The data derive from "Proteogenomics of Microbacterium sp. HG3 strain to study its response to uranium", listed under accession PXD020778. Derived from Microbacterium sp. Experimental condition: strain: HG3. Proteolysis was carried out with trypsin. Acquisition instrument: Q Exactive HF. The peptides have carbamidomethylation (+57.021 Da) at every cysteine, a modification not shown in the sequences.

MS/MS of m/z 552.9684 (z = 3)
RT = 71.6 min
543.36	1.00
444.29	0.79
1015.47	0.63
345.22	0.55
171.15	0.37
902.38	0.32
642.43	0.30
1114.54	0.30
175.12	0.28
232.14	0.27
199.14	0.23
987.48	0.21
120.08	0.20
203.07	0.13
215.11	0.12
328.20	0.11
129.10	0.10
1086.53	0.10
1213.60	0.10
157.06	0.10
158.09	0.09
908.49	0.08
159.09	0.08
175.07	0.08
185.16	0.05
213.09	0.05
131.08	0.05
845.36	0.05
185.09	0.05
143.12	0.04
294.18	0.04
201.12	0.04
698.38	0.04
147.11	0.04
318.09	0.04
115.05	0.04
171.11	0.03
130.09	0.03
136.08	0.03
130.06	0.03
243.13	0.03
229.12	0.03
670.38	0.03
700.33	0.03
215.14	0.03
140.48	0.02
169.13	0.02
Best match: SDDLREEGLVVVLGR
Conf.: 0.99
Elemental formula: C70H121N21O25
Monoisotopic mass: 1655.8842 Da
Bonds covered: 10 of 14
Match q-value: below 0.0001
Neutral mass: 1655.883 Da
Residues whose order the peaks leave open: S1-D2, L4-E7
Assignments:
m/z 543.36: y5
m/z 444.29: y4
m/z 1015.47: b9
m/z 345.22: y3
m/z 171.15: internal VV-CO
m/z 902.38: b8
m/z 642.43: y6
m/z 1114.54: b10
m/z 175.12: y1
m/z 232.14: y2
m/z 199.14: internal VV
m/z 203.07: b2
m/z 215.11: y2-NH3
m/z 328.20: y3-NH3
m/z 1213.60: b11
m/z 158.09: y1-NH3
m/z 175.07: a2
m/z 845.36: b7
m/z 143.12: internal GL-CO
m/z 201.12: internal DL-CO
m/z 318.09: b3
m/z 171.11: internal GL
m/z 229.12: internal DL